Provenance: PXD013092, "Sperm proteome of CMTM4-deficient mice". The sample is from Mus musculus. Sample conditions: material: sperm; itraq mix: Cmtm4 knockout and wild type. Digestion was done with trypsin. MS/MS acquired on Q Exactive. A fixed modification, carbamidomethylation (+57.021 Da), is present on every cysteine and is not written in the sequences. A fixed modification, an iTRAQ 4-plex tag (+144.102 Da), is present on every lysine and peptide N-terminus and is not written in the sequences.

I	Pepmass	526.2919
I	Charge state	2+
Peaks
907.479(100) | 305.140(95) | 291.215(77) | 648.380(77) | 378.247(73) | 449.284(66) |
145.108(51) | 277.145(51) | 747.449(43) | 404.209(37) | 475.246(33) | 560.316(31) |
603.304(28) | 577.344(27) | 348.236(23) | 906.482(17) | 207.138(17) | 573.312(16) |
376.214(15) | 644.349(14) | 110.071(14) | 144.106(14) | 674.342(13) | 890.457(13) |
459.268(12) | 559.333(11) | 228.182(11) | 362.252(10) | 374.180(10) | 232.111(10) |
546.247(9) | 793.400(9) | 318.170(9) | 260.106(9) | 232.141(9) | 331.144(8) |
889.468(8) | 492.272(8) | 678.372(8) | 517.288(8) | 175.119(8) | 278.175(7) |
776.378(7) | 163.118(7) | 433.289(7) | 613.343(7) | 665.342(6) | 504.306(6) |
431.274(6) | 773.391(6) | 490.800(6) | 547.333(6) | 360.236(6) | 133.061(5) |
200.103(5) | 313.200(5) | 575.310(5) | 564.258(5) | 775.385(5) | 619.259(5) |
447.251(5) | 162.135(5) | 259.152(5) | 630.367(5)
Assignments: {"145.108": "tag ion", "200.103": "int(AQ)", "277.145": "a1", "291.215": "y1", "305.140": "b1", "360.236": "y2-H2O", "376.214": "a2", "378.247": "y2", "404.209": "b2", "431.274": "y3-H2O", "447.251": "a3", "449.284": "y3", "475.246": "b3", "517.288": "parent-H2O^2", "559.333": "y4-H2O", "560.316": "y4-NH3", "575.310": "a4", "577.344": "y4", "603.304": "b4", "630.367": "y5-H2O", "648.380": "y5", "674.342": "b5", "747.449": "y6"}
Suggested sequence: CVAQASK [99%]
Explained intensity: 62%; Organism: Mus musculus; Neutral mass: 1050.569 Da; Residues whose order the peaks leave open: none